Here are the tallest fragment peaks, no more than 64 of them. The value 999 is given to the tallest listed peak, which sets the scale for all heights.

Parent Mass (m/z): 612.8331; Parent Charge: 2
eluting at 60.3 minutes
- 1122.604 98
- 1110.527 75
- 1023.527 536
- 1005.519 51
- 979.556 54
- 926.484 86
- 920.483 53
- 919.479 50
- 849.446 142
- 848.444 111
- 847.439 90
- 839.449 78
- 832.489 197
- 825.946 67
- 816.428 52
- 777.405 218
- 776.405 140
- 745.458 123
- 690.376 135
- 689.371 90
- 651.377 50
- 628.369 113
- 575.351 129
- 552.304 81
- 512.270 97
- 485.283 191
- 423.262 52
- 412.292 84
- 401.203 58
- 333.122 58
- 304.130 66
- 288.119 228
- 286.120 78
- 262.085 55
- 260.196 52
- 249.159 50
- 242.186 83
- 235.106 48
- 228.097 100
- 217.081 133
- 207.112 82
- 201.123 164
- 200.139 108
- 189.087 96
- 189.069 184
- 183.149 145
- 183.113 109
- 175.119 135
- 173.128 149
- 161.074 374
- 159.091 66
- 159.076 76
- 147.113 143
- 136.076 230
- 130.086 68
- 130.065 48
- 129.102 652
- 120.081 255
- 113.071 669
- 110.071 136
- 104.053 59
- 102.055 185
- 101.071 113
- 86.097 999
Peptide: ASSFSGISVLTR
Estimated probability: 99%
Close rivals: -
Calculated monoisotopic mass: 1223.6510 Da
Mass error: +0.5 ppm
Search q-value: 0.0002
Protein match: R3H domain-containing protein 1 (R3HDM1, Q15032)
Location: 379-390
Marked peaks: 86.097 [imm L/I]; 120.081 [imm F]; 159.076 [b2]; 175.119 [y1]; 228.097 [b3-H2O]; 575.351 [y5]; 745.458 [y7]; 832.489 [y8]; 979.556 [y9]
Another precursor seems to contribute: GMSEALKVPSSTVEYLK (3+), giving 147.113 [y1]; 189.069 [b2]; 260.196 [y2]; 423.262 [y3]; 552.304 [y4]; 816.428 [b8]; 839.449 [y7]; 926.484 [y8]; 1122.604 [y10]

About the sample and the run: The sample was obtained from Homo sapiens. Conditions of this sample: strain: HEK293; material: cell lysate; extract: GFP-Trap affinity pull-down. For digestion, trypsin was used. Mass spectrometer: Q Exactive HF-X. Fragmentation method: HCD.